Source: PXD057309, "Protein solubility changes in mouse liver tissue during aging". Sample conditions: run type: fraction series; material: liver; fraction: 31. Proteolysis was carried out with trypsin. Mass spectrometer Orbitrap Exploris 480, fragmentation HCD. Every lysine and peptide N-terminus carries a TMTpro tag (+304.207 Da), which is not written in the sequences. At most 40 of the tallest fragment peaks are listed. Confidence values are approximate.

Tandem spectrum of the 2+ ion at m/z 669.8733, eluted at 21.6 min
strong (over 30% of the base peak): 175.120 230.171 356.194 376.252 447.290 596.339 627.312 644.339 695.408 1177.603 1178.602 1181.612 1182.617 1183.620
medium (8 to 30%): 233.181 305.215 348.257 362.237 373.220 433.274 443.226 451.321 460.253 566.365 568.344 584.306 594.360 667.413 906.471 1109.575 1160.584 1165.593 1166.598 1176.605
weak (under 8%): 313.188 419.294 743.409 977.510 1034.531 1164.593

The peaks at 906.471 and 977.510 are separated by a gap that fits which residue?
Subtraction gives 71.039, which matches the residue mass of alanine (A) (71.037).

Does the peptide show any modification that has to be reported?
No, none to report.

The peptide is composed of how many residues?
It contains 10 residues.

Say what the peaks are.
y1 175.120, cleaved tag 305.215, y3-NH3 356.194, b1 362.237, y3 373.220, b2 433.274, y4-NH3 443.226, y4 460.253, a3 568.344, b3 596.339, y6-NH3 627.312, y6 644.339, a4 667.413, b4 695.408, y7 743.409, y8 906.471, y9 977.510

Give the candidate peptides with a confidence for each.
1. GAYVPSSPTR (99%)

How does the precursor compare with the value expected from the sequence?
The computed m/z is 669.8705; the error is therefore +4.2 ppm.

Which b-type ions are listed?
b1, b2, b3 and b4.